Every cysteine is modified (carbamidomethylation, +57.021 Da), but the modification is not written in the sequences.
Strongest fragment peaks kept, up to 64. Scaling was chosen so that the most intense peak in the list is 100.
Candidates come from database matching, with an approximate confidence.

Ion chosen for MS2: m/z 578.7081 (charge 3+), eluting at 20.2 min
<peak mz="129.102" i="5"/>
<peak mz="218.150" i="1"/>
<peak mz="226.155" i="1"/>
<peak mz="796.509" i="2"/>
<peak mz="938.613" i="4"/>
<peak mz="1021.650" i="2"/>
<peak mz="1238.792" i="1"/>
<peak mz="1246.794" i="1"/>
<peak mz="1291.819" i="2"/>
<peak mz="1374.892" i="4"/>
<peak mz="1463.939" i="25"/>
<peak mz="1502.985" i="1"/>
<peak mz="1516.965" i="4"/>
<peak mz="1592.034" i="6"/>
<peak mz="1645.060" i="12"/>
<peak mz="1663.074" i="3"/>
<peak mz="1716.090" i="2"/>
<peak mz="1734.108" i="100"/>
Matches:
- AAKPKTAKPKAAKPKKA (confident, 99%)
Modified residues: none; Formula: C79H144N24O19; Calculated mass: 1733.1040 Da; Precursor mass error: -0.9 ppm; Intensity explained: 92%; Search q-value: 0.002; Species: Homo sapiens; Precursor neutral mass: 1733.102 Da
Fragment ions:
m/z 218.150: y2
m/z 796.509: b8
m/z 938.613: y9
m/z 1021.650: b10
m/z 1238.792: y12
m/z 1291.819: b13
m/z 1463.939: y14
m/z 1516.965: b15
m/z 1592.034: y15
m/z 1645.060: b16
m/z 1663.074: y16
m/z 1734.108: parent

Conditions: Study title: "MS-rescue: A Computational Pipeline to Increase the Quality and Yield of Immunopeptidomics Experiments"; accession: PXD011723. Material from Homo sapiens was analysed. Experimental condition: strain: Jurkat; material: cells; health: T-cell acute lymphoblastic leukemia; treatment: lysis with sodium deoxycholate; dose: 0.25% (w/v); extract: HLA class I immunoprecipitation (W6/32); fraction: pooled odd fractions. Digestion enzyme: none used. Spectra from Orbitrap Fusion Lumos.